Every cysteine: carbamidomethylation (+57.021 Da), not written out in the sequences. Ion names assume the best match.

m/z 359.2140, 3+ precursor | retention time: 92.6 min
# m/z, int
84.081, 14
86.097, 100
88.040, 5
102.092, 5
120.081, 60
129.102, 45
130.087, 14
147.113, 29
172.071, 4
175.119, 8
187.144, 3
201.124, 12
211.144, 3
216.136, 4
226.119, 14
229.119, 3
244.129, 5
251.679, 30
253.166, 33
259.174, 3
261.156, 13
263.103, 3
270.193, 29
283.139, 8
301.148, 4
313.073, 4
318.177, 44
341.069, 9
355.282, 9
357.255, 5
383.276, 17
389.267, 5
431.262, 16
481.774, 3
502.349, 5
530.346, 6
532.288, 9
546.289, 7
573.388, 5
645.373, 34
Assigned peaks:
147.113: y1
261.156: y2
318.177: y3
431.262: y4
216.136: y4^2
546.289: y5
481.774: y8^2
270.193: b2
383.276: b3
530.346: b4
645.373: b5
129.102: y1-18
130.087: y1-17
244.129: y2-17
301.148: y3-17
253.166: b2-17
355.282: a3
502.349: a4
172.071: int(GN)
201.124: int(DL-28)
229.119: int(DL)
263.103: int(FD)
532.288: int(RIFD)
84.081: K-17 immonium
86.097: L/I immonium
88.040: D immonium
120.081: F immonium
Peptide: IRIFDLGNK
Certainty: 99%
Mods: none | Formula: C49H82N14O13 | Mass error: +1.5 ppm | Bond coverage: 8 of 8 | Protein's organism: Caenorhabditis elegans | Measured neutral mass: 1074.620 Da | Order taken from the database: none

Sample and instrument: Species listed for the study: Caenorhabditis elegans and Homo sapiens. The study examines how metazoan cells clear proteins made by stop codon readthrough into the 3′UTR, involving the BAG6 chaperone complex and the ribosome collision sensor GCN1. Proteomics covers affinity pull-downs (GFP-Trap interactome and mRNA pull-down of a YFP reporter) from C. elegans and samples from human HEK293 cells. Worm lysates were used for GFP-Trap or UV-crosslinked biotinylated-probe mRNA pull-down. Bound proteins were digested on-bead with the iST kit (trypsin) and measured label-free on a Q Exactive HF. Protease: trypsin. Instrument = Q Exactive HF; fragmentation = HCD.